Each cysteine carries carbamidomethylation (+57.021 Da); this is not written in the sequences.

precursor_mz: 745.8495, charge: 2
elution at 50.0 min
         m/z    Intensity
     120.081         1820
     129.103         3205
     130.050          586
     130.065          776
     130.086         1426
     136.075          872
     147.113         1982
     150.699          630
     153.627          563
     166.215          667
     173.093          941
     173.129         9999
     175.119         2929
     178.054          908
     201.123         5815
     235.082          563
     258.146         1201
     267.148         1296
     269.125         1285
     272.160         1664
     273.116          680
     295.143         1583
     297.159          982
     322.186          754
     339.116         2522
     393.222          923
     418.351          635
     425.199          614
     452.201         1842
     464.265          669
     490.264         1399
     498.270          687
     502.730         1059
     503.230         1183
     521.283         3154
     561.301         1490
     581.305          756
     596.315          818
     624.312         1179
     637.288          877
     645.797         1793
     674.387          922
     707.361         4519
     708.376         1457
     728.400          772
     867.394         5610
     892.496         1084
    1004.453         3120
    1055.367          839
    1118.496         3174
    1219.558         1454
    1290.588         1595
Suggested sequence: TVATNHCWGAAFR [secure, 99%]
Precursor mass error: -2.7 ppm
Explained intensity: 62%
Bonds covered: 11 of 12
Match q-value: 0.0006
Neutral mass: 1489.684 Da
Fragment assignments: imm F 120.081, int(AT) 173.093, a2 173.129, y1 175.119, b2 201.123, b3 272.160, y2 322.186, y3 393.222, y4 464.265, y8 2+ 502.730, y8 2+ isotope 503.230, y5 521.283, a6 596.315, b6 624.312, y11-NH3 2+ 637.288, y11 2+ 645.797, y6 707.361, y7 867.394, y8 1004.453, y9 1118.496, y10 1219.558, y11 1290.588

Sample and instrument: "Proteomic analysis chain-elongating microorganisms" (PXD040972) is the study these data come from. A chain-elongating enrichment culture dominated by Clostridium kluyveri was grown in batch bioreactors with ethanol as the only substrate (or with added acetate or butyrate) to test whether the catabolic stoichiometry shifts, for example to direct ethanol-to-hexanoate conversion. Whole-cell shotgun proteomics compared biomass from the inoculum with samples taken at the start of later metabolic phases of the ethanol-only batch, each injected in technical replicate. Sample conditions: organism: Clostridium kluyveri-dominated enrichment culture; material: cell pellet; medium: mineral medium. The digesting enzyme was trypsin. Run on Q Exactive, fragmented with HCD.